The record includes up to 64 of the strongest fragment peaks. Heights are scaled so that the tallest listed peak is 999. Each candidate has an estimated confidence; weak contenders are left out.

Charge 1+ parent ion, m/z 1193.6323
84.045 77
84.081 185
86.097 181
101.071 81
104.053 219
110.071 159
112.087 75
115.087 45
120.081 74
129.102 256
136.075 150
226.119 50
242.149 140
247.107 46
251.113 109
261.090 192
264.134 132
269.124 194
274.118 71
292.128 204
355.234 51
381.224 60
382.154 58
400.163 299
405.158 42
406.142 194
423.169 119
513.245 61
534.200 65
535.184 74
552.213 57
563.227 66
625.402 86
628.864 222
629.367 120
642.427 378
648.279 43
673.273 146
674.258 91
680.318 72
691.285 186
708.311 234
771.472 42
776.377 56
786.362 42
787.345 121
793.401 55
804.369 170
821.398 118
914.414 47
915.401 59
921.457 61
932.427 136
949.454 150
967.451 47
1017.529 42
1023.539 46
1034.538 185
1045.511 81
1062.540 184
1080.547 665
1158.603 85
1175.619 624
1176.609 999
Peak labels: 642.427 is y5, 771.472 is y6, 292.128 is b2, 423.169 is b3, 552.213 is b4, 708.311 is b5, 821.398 is b6, 949.454 is b7, 1062.540 is b8, 355.234 is y3-H2O, 625.402 is y5-NH3, 534.200 is b4-H2O, 535.184 is b4-NH3, 691.285 is b5-NH3, 804.369 is b6-NH3, 932.427 is b7-NH3, 1045.511 is b8-NH3, 101.071 is a1, 264.134 is a2, 680.318 is a5, 793.401 is a6, 921.457 is a7, 1034.538 is a8, 1175.619 is parent-H2O, 1176.609 is parent-NH3, 242.149 is int LQ, 261.090 is int ME, 84.045 is immonium E-H2O, 86.097 is immonium L/I, 104.053 is immonium M, 112.087 is immonium R-NH3, 136.075 is immonium Y
Assignment: QYMERLQLL
How sure: near certain
Could also be: none found
Formula: C53H88N14O15S
Calculated mass: 1192.6274 Da
Precursor error: -2.0 ppm
Cleavages seen: 7 of 8
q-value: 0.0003
From protein: Metaxin-1 (MTX1, Q13505)
Position in protein: 295-303
Observed mass: 1192.625 Da
Residues whose order the peaks leave open: Q1-Y2

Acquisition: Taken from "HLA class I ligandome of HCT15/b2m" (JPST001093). The sample was prepared from Homo sapiens. Proteolytic digestion was not part of the sample preparation. Note that the instrument was Q Exactive.